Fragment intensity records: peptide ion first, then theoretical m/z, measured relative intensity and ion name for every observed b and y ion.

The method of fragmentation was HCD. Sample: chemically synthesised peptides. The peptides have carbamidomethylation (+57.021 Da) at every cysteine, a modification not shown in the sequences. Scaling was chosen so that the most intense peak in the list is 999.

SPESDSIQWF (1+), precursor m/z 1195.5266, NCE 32
(166.086,333) y1
(185.092,308) b2
(314.135,666) b3
(516.194,999) b5
(603.226,900) b6
(716.310,592) b7
(844.368,604) b8

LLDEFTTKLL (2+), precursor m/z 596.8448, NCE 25
(132.102,130) y1
(227.175,360) b2
(245.186,180) y2
(342.202,110) b3
(373.281,80) y3
(471.245,100) b4
(474.329,70) y4
(474.755,160) b8 2+
(531.297,100) b9 2+
(575.376,190) y5
(618.313,60) b5
(722.445,230) y6
(820.409,70) b7
(851.487,160) y7
(948.504,410) b8
(966.514,999) y8
(1061.588,310) b9
(1079.598,110) y9

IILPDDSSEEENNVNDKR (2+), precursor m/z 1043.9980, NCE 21
(175.119,20) y1
(227.175,80) b2
(303.214,110) y2
(340.259,40) b3
(532.284,30) y4
(552.339,20) b5
(667.366,60) b6
(710.819,50) y12 2+
(754.398,10) b7
(768.332,70) y13 2+
(859.438,40) y7
(874.372,999) y15 2+
(930.914,490) y16 2+
(970.473,20) b9
(987.456,20) y17 2+
(988.481,20) y8
(1117.523,30) y9
(1228.558,20) b11
(1333.598,10) y11
(1420.630,100) y12
(1456.644,20) b13
(1535.657,10) y13
(1747.737,110) y15
(1784.782,60) b16

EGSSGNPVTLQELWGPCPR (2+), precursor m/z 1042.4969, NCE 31
(175.119,100) y1
(272.172,130) y2
(529.255,290) y4
(532.200,180) b6
(586.277,999) y5
(629.253,30) b7
(728.321,140) b8
(772.356,470) y6
(776.901,120) y13 2+
(829.369,40) b9
(885.440,290) y7
(1014.483,360) y8
(1142.541,500) y9
(1255.625,330) y10
(1356.673,579) y11
(1455.741,40) y12
(1552.794,470) y13